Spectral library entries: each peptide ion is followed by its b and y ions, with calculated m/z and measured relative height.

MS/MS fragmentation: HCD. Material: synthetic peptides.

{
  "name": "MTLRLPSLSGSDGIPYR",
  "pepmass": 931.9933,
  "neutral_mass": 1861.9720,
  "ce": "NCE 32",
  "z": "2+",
  "mz": [175.119,435.235,502.281,605.341,615.365,864.421,951.453,1248.622,1258.646,1315.667,1361.706,1428.752],
  "y": [1639,1624,1832,10000,1125,653,327,3174,5874,582,1027,1460],
  "annotation": ["y1","y3","b4","y5","b5","y8","y9","y12","b12","b13","y13","b14"]
}

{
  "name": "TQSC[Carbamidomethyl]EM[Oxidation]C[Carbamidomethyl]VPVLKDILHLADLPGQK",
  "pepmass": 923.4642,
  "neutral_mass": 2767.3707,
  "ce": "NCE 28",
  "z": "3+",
  "mz": [147.113,230.114,275.171,317.146,332.193,429.246,489.772,542.330,602.856,657.357,724.417,728.394,753.254,780.959,841.478,879.020,928.554,978.537,1008.569,1012.353,1020.999,1056.518,1082.087,1091.621,1114.031,1146.608,1204.705,1226.624,1270.140,1319.732,1560.911,1757.032],
  "y": [2026,6401,576,1722,829,6494,1115,4451,669,926,1606,3250,627,729,2976,10000,1246,3284,2067,1462,1212,552,1343,1770,1423,1598,685,1650,6548,730,751,1116],
  "annotation": ["y1","b2","y2","b3","y3","y4","y9²⁺","y5","y11²⁺","y6","y13²⁺","y7","b6","y14²⁺","y8","y16²⁺","y17²⁺","y9","y18²⁺","b8","b17²⁺","b18²⁺","y19²⁺","y10","b19²⁺","y20²⁺","y11","y21²⁺","y22²⁺","y12","y14","y16"]
}

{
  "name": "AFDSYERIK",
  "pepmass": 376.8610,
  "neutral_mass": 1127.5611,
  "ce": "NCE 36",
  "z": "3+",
  "mz": [147.113,219.113,260.197,354.706,398.222,416.298,455.735,545.341,708.404,795.436,910.463],
  "y": [2549,724,1204,1646,1011,4431,322,10000,7070,5986,3311],
  "annotation": ["y1","b2","y2","y5²⁺","y6²⁺","y3","y7²⁺","y4","y5","y6","y7"]
}

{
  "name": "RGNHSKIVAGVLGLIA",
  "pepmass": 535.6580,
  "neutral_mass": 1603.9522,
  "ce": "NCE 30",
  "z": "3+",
  "mz": [203.139,328.173,465.232,482.278,510.789,552.264,560.323,616.865,645.375,701.917,892.511,963.548],
  "y": [1952,119,448,450,559,201,1992,913,10000,4343,189,210],
  "annotation": ["y2","b3","b4","b9²⁺","b10²⁺","b5","b11²⁺","b12²⁺","b13²⁺","b14²⁺","b8","b9"]
}

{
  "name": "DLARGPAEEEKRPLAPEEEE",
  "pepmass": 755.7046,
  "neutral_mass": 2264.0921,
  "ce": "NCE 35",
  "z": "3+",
  "mz": [148.060,229.118,277.103,300.155,305.669,341.188,405.709,406.146,456.257,470.230,513.278,610.331,632.241,663.830,676.849,681.368,703.278,725.376,781.918,810.410,817.436,865.963,930.484,939.453,995.005,1018.998,1059.527,1068.496,1069.516,1196.591,1197.611],
  "y": [6865,1011,863,337,95,85,164,358,1475,106,550,108,1821,132,2126,915,209,356,2400,1648,10000,419,6465,969,5303,119,1417,1251,768,112,135],
  "annotation": ["y1","b2","y2","b3","b6²⁺","b7²⁺","b8²⁺","y3","b4","b9²⁺","b5","b6","y5","y11²⁺","b12²⁺","b7","y6","b13²⁺","b14²⁺","b8","b15²⁺","b16²⁺","b17²⁺","b9","b18²⁺","y18²⁺","b19²⁺","b10","y9","b11","y10"]
}

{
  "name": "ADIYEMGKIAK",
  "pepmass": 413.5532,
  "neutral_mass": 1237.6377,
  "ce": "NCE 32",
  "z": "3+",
  "mz": [147.113,187.071,218.150,258.679,300.155,324.199,331.234,388.720,459.329,470.252,516.350,526.794,592.261,647.391,776.433,939.497],
  "y": [4617,5171,3181,213,760,831,2830,309,1077,3049,5415,366,161,10000,7529,4973],
  "annotation": ["y1","b2","y2","y5²⁺","b3","y6²⁺","y3","y7²⁺","y4","y8²⁺","y5","y9²⁺","b5","y6","y7","y8"]
}

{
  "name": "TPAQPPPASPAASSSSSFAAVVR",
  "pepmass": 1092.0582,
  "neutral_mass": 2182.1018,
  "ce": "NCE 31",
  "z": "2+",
  "mz": [175.119,199.108,270.145,274.187,398.203,444.293,495.256,592.309,662.398,668.846,689.362,712.362,796.407,836.462,844.934,847.431,893.460,923.495,1010.527,1086.558,1097.559,1168.596,1239.633,1336.686,1423.718,1494.755,1591.807,1688.860,1785.913],
  "y": [215,327,466,62,1389,54,274,118,49,212,115,105,480,166,3843,169,10000,81,142,47,372,251,60,1748,551,162,999,1216,1963],
  "annotation": ["y1","b2","b3","y2","b4","y4","b5","b6","y6","y14²⁺","b7","y15²⁺","y17²⁺","y8","y18²⁺","b9","y19²⁺","y9","y10","b12","y11","y12","y13","y14","y15","y16","y17","y18","y19"]
}